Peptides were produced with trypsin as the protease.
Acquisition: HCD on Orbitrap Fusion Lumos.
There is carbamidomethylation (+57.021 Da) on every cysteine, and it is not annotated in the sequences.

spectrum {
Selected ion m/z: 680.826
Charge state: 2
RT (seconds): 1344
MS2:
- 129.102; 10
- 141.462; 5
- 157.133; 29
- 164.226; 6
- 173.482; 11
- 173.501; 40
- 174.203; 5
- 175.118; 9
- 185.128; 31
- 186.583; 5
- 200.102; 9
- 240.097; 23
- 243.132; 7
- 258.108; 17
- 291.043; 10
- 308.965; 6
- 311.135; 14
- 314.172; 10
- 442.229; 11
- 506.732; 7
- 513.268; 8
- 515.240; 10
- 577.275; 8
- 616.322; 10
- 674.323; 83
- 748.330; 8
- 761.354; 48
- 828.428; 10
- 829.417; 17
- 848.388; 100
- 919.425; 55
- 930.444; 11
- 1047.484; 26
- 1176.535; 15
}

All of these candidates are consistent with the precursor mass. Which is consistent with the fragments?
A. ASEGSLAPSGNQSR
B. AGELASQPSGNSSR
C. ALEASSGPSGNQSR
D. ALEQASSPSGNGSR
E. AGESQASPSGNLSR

Option: D; peptide: ALEQASSPSGNGSR. Matching b and y ions: 1 for A, 4 for B, 5 for C, 12 for D and 2 for E.

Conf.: near certain, 99%
Assignments:
ion	m/z
a2	157.133
y1	175.118
b2	185.128
int QA	200.102
int EQ-H2O	240.097
int LE	243.132
int EQ	258.108
b3	314.172
b4	442.229
b5	513.268
y11-H2O++	515.240
y6	577.275
y7	674.323
y8	761.354
y9	848.388
y10	919.425
y11	1047.484
y12	1176.535